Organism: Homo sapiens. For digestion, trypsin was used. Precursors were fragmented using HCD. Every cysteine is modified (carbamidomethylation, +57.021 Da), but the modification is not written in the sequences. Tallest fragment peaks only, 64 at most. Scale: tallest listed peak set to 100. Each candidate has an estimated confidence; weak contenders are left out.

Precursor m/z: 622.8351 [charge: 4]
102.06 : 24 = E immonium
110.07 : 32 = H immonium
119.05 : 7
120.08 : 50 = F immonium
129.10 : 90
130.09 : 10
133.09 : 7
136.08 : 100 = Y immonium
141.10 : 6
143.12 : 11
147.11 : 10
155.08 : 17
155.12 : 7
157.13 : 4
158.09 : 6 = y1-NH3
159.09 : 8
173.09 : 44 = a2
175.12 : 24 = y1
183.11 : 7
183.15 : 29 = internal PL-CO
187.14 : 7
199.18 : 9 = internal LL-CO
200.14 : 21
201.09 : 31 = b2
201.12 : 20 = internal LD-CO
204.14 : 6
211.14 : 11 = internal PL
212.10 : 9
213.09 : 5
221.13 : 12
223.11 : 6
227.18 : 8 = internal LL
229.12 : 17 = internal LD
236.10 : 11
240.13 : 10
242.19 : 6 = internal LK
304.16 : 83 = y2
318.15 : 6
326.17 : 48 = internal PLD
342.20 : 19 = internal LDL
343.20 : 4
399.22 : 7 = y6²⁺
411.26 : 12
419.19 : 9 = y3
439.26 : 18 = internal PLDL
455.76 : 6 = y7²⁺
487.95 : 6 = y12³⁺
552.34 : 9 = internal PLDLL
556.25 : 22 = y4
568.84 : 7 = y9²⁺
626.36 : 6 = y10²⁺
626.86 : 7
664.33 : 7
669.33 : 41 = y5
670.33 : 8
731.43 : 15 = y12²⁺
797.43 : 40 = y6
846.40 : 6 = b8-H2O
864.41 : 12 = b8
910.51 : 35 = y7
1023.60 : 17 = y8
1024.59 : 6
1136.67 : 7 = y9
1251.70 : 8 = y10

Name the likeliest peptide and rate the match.
AEAEKTFSYPLDLLLKLHDER
Confidence: 99%

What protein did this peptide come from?
Trafficking protein particle complex subunit 4 (TRAPPC4, Q9Y296), residues 26 to 46.

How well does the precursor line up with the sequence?
Theoretical m/z = 622.8325, thus error = +4.2 ppm.